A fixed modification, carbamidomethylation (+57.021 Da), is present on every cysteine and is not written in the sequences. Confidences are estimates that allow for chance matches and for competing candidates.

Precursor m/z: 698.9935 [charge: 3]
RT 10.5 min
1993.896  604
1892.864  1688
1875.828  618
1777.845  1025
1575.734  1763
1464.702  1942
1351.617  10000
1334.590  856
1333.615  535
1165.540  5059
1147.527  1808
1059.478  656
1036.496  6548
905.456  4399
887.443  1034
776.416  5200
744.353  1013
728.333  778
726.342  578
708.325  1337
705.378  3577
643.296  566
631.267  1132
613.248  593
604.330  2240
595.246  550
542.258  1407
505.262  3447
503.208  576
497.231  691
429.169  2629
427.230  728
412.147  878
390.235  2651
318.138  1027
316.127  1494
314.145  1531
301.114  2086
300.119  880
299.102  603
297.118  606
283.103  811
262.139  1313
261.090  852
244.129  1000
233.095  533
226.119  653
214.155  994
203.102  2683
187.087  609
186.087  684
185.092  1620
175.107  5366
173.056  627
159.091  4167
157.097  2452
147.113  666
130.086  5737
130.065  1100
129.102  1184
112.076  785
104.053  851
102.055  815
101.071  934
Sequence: TTDGQQIWEMEATVDKDK 99%
Modifications: none
Calculated mass: 2093.9575 Da
Measured neutral mass: 2093.959 Da
Order not shown by the fragments: G4-Q5
Peak identities:
mz,ion
147.113,y1
262.139,y2
390.235,y3
505.262,y4
604.330,y5
705.378,y6
776.416,y7
905.456,y8
1036.496,y9
1165.540,y10
1351.617,y11
1464.702,y12
1777.845,y15
1892.864,y16
203.102,b2
503.208,b5
631.267,b6
744.353,b7
1059.478,b9
129.102,y1-H2O
130.086,y1-NH3
244.129,y2-H2O
887.443,y8-H2O
1147.527,y10-H2O
1333.615,y11-H2O
1334.590,y11-NH3
1575.734,y13-NH3
1875.828,y16-NH3
185.092,b2-H2O
300.119,b3-H2O
726.342,b7-H2O
175.107,a2
173.056,internal DG
186.087,internal GQ
233.095,internal EM-CO
261.090,internal EM
301.114,internal DGQ
314.145,internal GQQ
316.127,internal WE
427.230,internal GQQI
429.169,internal DGQQ
101.071,Imm-Q
102.055,Imm-E
104.053,Imm-M
159.091,Imm-W

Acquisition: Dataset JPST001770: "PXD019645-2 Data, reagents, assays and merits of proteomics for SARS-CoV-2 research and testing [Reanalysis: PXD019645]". The study provides deep-scale proteomes of cell lines used in SARS-CoV-2 research (Calu-3, Caco-2, ACE2-transfected A549 and Vero E6) and follows proteome changes in Vero E6 cells on viral infection. It also builds spectral libraries for DIA and PRM assays of SARS-CoV-2 proteins. Protein cleavage by trypsin. Analysis was carried out on Orbitrap Fusion Lumos.